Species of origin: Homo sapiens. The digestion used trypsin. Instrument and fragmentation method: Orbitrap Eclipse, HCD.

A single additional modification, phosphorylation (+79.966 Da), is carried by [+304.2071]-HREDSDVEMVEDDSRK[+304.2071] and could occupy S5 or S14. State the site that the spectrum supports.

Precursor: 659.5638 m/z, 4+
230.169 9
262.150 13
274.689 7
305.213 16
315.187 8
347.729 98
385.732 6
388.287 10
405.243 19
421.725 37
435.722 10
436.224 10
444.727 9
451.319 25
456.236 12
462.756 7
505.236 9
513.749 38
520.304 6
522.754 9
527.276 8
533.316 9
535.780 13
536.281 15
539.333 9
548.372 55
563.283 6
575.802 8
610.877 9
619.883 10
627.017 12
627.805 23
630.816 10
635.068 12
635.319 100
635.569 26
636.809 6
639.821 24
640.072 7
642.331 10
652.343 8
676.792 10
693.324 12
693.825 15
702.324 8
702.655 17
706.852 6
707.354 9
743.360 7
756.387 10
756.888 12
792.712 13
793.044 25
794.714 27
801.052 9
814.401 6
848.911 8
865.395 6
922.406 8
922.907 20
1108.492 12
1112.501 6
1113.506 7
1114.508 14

The evidence from y3++ at 347.729, y4++ at 405.243 and y8++ at 642.331 fits S5 and not S14. The modification is on S5: [+304.2071]-HREDS[+79.9663]DVEMVEDDSRK[+304.2071].

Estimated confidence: very high
Ions assigned: y3++ 347.73, b6-H3PO4++ 513.75, b4++ 421.73, y1+ 451.32, b8-H3PO4++ 627.81, y4++ 405.24, cleaved tag 305.21, b9-H3PO4++ M+1 693.83, y10++ M+1 756.89, p-H3PO4++++ 635.07, b9-H3PO4++ 693.32, b5-H3PO4++ 456.24, y8++ 642.33, y10++ 756.39, b8++ 676.79, y9++ M+1 707.35, b13-H3PO4++ 922.41, y6++ 527.28, y5++ 462.76, b7-H3PO4++ 563.28, y9++ 706.85